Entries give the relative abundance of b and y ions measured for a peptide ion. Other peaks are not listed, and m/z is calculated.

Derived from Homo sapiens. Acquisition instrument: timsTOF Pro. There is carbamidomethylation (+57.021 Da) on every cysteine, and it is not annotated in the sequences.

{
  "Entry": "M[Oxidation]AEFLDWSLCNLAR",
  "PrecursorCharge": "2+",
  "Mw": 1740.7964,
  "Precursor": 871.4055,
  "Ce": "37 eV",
  "mz_array": [219.0798, 348.1224, 359.2401, 473.2831, 495.1908, 608.2748, 633.3137, 723.3018, 746.3978, 833.4298, 909.3811, 996.4131, 1019.5091, 1109.4972, 1134.5360, 1247.6201, 1394.6885, 1523.7311],
  "intensity_array": [281, 341, 146, 256, 346, 592, 999, 402, 462, 502, 196, 151, 331, 156, 452, 45, 432, 336],
  "assignment": ["b2", "b3", "y3", "y4", "b4", "b5", "y5", "b6", "y6", "y7", "b7", "b8", "y8", "b9", "y9", "y10", "y11", "y12"]
}

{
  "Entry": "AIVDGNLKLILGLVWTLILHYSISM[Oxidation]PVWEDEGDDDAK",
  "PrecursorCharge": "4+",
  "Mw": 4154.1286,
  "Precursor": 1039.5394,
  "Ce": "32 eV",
  "mz_array": [590.2255, 620.2522, 660.9161, 688.2861, 710.4503, 749.2948, 761.8038, 803.4900, 805.3198, 854.0138, 864.3218, 967.0979, 993.3643, 1168.5229, 1179.4436, 1217.2170, 1225.0651, 1317.2751, 1368.6285, 1375.5648, 1488.8534],
  "intensity_array": [762, 374, 776, 999, 539, 345, 747, 525, 683, 877, 719, 805, 690, 65, 367, 812, 223, 568, 187, 288, 539],
  "assignment": ["y10^2", "y6", "b13^2", "y12^2", "b14^2", "y7", "y13^2", "b15^2", "y14^2", "b16^2", "y8", "b18^2", "y9", "y20^2", "y10", "b22^2", "y21^2", "b24^2", "y23^2", "y12", "b27^2"]
}

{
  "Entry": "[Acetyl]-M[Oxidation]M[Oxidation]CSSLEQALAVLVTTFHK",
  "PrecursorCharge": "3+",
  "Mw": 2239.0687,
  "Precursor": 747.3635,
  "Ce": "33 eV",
  "mz_array": [337.0887, 497.1193, 532.2878, 564.8424, 584.1513, 633.3355, 664.3903, 732.4039, 784.2674, 828.9696, 845.4880, 944.5564, 1015.5935, 1026.0187, 1128.6776, 1225.4897],
  "intensity_array": [146, 397, 682, 827, 139, 999, 708, 874, 192, 496, 284, 655, 357, 801, 251, 251],
  "assignment": ["b2", "b3", "y4", "y10^2", "b4", "y5", "y12^2", "y6", "b6", "y15^2", "y7", "y8", "y9", "y18^2", "y10", "b10"]
}